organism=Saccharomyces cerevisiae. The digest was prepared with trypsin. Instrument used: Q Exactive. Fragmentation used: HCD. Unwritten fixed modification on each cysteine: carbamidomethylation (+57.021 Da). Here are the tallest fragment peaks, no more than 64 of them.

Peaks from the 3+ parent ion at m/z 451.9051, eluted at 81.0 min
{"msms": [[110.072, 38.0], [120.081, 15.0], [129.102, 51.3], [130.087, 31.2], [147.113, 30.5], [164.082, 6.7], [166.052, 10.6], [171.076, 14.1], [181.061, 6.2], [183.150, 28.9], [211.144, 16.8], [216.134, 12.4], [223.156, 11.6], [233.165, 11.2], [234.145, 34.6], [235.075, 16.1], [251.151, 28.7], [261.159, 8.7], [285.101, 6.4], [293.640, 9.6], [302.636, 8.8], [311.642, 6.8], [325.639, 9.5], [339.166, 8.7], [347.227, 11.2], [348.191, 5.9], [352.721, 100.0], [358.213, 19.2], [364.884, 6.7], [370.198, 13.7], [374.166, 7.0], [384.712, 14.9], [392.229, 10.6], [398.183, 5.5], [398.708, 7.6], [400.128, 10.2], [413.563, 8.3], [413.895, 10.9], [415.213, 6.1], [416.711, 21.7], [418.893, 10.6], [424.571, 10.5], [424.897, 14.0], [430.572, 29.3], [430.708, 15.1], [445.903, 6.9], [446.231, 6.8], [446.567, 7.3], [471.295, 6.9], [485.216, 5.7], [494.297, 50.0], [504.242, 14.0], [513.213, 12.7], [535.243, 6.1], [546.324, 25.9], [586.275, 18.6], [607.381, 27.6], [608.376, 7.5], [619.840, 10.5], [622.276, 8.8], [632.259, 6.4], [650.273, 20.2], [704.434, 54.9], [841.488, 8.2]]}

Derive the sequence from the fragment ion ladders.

The precursor's neutral mass is 1352.693 Da, given m/z 451.9051 and charge 3+.

From a start of water plus a proton (19.018), the y ions read from the C-terminal end:
y1 147.113: +128.095 = K
y2 234.145: +87.032 = S
y3 347.227: +113.082 = L/I
y4 494.297: +147.070 = F
y5 607.381: +113.084 = L/I
y6 704.434: +97.053 = P
y7 841.488: +137.054 = H
Remaining mass between the last y ion and MH+: 512.21 = a gap, left open

Start at 1.007 (a proton) and follow the b series from the N-terminus:
b? 400.128: +399.121 = a gap, left open
b? 513.213: +113.085 = L/I
b? 650.273: +137.060 = H

Combined: <399.121>LHPLFLSK. These steps give only the mass of each gap. I and L are not distinguished.

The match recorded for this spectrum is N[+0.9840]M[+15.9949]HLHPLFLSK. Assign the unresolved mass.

N[+0.9840]M[+15.9949]H accounts for the 399.121 gap (calc. 399.121).
Calculated mass 1352.691 Da; observed 1352.693 Da.

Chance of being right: 99%
Ion assignments: 352.72 [y6++], 704.43 [y6], 129.10 [y1-H2O], 494.30 [y4], 110.07 [imm. H], 234.15 [y2], 130.09 [y1-NH3], 147.11 [y1], 430.57 [prec-CH4SO+++], 183.15 [internal PL-CO], 251.15 [internal HL], 607.38 [y5], 546.32 [y9++], 650.27 [b5], 358.21 [internal PLF], 586.28 [b5-CH4SO], 211.14 [internal PL], 235.08 [a2], 430.71 [b7++], 120.08 [imm. F], 504.24 [b8++], 513.21 [b4], 216.13 [y2-H2O], 223.16 [internal HL-CO], 347.23 [y3], 233.17 [internal LF-CO], 413.90 [y10+++ isotope], 619.84 [y10++], 400.13 [b3], 325.64 [b5++], 622.28 [a5], 261.16 [internal LF], 413.56 [y10+++], 841.49 [y7], 446.57 [prec-NH3+++ isotope], 374.17 [b6++], 445.90 [prec-H2O+++], 471.30 [internal PLFL], 446.23 [prec-NH3+++], 285.10 [internal M[+15.9949]H], 632.26 [b5-H2O], 535.24 [internal M[+15.9949]HLH], 348.19 [internal FLS], 485.22 [a4], 398.18 [internal M[+15.9949]HL]